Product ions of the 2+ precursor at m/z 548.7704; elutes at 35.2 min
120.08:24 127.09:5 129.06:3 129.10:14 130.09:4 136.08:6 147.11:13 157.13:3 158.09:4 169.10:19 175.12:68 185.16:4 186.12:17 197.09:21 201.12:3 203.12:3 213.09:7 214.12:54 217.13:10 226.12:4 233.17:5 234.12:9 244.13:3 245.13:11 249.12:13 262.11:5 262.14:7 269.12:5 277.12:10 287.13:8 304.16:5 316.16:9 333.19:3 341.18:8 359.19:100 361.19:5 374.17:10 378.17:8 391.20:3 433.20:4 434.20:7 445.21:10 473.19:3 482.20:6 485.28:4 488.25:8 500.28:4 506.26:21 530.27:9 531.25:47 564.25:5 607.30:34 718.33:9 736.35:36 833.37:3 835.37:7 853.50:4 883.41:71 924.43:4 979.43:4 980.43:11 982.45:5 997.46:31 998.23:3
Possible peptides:
  VNFETFPDK (almost certain)
Modified residues: none
Formula: C51H73N11O16
Mass error: +2.3 ppm
Intensity explained: 65%
Cleavages seen: 7 of 8
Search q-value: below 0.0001
Protein: Alpha-1,4 glucan phosphorylase (pygl-1, Q9N5U1)
Position in protein: 359-367
Measured neutral mass: 1095.526 Da
Residues the ladder does not order: P7-D8
Peaks accounted for:
ion	m/z
imm F	120.08
y1-H2O	129.10
y1-NH3	130.09
y1	147.11
a2	186.12
b2-NH3	197.09
int. PD	213.09
b2	214.12
int. FP-CO	217.13
y2-H2O	244.13
int. FP	245.13
int. TF	249.12
int. FE	277.12
y5++	304.16
a3	333.19
y3-H2O	341.18
y3	359.19
b3	361.19
int. FET	378.17
y7-H2O++	433.20
b4-NH3	473.19
y4-H2O	488.25
y4	506.26
y5	607.30
y6-H2O	718.33
y6	736.35
y7	883.41
y8-H2O	979.43
y8-NH3	980.43
y8	997.46

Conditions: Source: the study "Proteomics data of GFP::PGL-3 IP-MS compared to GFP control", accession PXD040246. The specimen is from Caenorhabditis elegans. The sample: material: embryos; treatment: heat stress (26 °C); extract: GFP-Trap immunoprecipitation. Digestion enzyme: trypsin. Acquisition details: instrument Orbitrap Exploris 480, fragmentation HCD.